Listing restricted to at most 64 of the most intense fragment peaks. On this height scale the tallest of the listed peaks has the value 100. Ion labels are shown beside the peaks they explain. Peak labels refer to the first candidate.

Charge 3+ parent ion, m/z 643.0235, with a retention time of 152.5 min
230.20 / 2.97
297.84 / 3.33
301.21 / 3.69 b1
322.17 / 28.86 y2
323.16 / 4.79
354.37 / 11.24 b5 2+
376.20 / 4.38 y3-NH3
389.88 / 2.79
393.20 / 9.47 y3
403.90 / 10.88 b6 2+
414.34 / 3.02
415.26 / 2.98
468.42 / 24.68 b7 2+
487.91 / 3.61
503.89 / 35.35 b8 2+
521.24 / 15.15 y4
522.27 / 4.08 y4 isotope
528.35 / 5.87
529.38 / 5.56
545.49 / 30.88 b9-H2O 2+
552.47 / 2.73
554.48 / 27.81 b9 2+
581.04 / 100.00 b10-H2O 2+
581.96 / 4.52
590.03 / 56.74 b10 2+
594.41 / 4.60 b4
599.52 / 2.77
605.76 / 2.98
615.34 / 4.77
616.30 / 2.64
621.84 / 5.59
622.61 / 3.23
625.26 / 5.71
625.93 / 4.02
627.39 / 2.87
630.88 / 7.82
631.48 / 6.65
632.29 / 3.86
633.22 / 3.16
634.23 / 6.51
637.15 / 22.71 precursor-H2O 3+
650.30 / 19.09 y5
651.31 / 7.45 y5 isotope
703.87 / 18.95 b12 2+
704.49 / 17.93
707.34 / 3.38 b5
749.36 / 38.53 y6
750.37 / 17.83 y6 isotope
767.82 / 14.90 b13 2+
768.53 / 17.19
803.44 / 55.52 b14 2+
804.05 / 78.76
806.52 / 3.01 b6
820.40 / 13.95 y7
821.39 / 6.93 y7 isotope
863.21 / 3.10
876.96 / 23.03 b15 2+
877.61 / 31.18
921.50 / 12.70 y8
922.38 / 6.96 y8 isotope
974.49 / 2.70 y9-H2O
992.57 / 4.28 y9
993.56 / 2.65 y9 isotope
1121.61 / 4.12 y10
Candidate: [TMT6plex]-AHGVLVEATAVEQAFR [very high, 99%]
PTMs: a TMT 6/10/11-plex tag on the N-terminus | Formula: C83[13C]4H140N23[15N]O25 | Order not shown by the fragments: H2-V4

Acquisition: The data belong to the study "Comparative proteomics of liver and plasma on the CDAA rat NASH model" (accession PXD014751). organism=Rattus norvegicus. Recorded for this sample: strain: Han Wistar (RjHan:WI); time: 12 weeks on diet; diet: CDAA and CSAA animals mixed in one TMT plex. Digestion was done with trypsin. Acquired on Orbitrap Fusion Lumos with CID. Expect fragment mass errors of up to 0.5 m/z.